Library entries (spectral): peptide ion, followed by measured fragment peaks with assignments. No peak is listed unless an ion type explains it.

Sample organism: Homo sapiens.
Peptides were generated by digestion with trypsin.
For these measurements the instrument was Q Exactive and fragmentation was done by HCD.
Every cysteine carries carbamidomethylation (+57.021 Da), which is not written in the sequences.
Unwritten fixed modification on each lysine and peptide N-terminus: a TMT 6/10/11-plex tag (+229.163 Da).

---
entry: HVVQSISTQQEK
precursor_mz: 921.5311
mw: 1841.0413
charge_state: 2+
moz: [230.171, 367.230, 466.298, 376.276, 565.366, 949.504, 1376.734, 339.234, 780.453, 1149.616, 1277.679, 912.998, 438.302, 762.447, 505.318, 693.421, 633.376, 862.491]
rel_int: [100.0, 92.3, 69.3, 39.5, 35.4, 31.0, 28.6, 23.1, 22.9, 22.6, 21.9, 12.8, 11.8, 11.0, 10.5, 9.9, 9.3, 5.5]
ann: ["whole tag", "b1", "b2", "y1", "b3", "y6", "y10", "a1", "b5", "y8", "y9", "prec-NH3^2", "a2", "b5-H2O", "y2", "b4", "y3", "y5"]
Certainty: firm, 99%

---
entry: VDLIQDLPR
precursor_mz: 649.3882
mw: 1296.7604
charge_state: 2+
moz: [385.256, 230.171, 913.520, 444.266, 175.119, 255.145, 557.351, 854.511, 272.172, 670.436, 969.543, 329.239, 301.244, 798.494, 1026.600, 158.093, 244.094, 112.087, 101.071, 741.428, 357.178, 368.228]
rel_int: [100.0, 84.6, 81.1, 54.6, 48.9, 42.5, 39.7, 32.5, 27.4, 26.9, 19.7, 16.8, 15.4, 12.0, 9.9, 9.0, 8.7, 8.5, 8.4, 6.1, 6.0, 5.8]
ann: ["y3", "whole tag", "b6", "b2", "y1", "y2-NH3", "b3", "y7", "y2", "b4", "y8", "b1", "a1", "b5", "b7", "y1-NH3", "QD internal", "R-NH3 immonium", "Q immonium", "y6", "IQD internal", "y3-NH3"]
Certainty: firm, 99%

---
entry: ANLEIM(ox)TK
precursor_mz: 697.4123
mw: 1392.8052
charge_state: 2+
moz: [665.413, 230.171, 376.277, 657.379, 742.467, 301.210, 770.458, 415.251, 560.360, 273.212, 500.340, 477.323, 688.394, 673.441, 853.503, 528.333, 915.568, 629.378]
rel_int: [100.0, 70.6, 27.6, 20.6, 12.2, 9.5, 9.1, 8.7, 8.3, 6.4, 6.4, 5.9, 5.6, 5.5, 4.9, 2.9, 2.6, 2.0]
ann: ["prec-CH4SO^2", "whole tag", "y1", "b4", "a5", "b1", "b5", "b2", "y3-CH4SO", "a1", "a3", "y2", "prec-H2O^2", "y4-CH4SO", "b6-CH4SO", "b3", "y6-CH4SO", "a4"]
Certainty: firm, 99%

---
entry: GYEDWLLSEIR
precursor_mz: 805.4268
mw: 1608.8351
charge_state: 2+
moz: [230.170, 159.092, 694.326, 136.076, 916.527, 288.204, 175.119, 880.405, 993.489, 102.055]
rel_int: [100.0, 82.4, 36.3, 29.1, 25.9, 23.0, 21.8, 21.4, 16.2, 12.9]
ann: ["whole tag", "W immonium", "b4", "Y immonium", "y7", "y2", "y1", "b5", "b6", "E immonium"]
Certainty: firm, 99%